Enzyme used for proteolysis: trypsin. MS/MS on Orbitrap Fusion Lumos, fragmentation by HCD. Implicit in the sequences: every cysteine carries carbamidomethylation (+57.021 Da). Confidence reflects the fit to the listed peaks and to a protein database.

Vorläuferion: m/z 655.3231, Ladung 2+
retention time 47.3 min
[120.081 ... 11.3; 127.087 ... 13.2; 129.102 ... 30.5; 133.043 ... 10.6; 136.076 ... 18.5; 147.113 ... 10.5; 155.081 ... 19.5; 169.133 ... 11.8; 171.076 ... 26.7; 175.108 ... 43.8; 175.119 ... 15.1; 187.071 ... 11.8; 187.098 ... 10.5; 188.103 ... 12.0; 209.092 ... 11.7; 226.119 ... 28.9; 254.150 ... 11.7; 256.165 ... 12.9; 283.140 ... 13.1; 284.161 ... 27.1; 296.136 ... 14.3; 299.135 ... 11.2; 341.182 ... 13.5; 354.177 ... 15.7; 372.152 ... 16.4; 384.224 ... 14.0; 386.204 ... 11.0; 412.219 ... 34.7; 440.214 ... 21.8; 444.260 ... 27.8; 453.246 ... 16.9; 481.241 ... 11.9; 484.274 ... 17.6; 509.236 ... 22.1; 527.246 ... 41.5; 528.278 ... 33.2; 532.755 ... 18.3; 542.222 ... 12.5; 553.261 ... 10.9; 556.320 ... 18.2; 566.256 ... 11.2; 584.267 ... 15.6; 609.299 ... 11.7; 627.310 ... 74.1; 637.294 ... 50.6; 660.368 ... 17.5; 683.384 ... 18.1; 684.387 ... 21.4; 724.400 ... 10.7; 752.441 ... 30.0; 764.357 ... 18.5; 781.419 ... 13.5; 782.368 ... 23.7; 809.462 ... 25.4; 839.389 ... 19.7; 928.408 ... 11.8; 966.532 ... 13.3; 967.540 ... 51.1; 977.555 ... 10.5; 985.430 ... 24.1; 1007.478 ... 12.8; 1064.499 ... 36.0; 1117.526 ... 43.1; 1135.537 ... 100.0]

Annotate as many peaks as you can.
175.108 (y2); 187.071 (b2); 226.119 (int GPA); 254.150 (int GPV); 283.140 (int GPAG); 299.135 (int GPSG); 341.182 (int SGPV); 528.278 (y7); 724.400 (y9); 764.357 (b9-H2O); 781.419 (y10); 782.368 (b9); 839.389 (b10); 1007.478 (b12); 1064.499 (b13); 1117.526 (b14-H2O); 1135.537 (b14)

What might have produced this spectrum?
* GETGPSGPVGPAGAVG, probability 0.99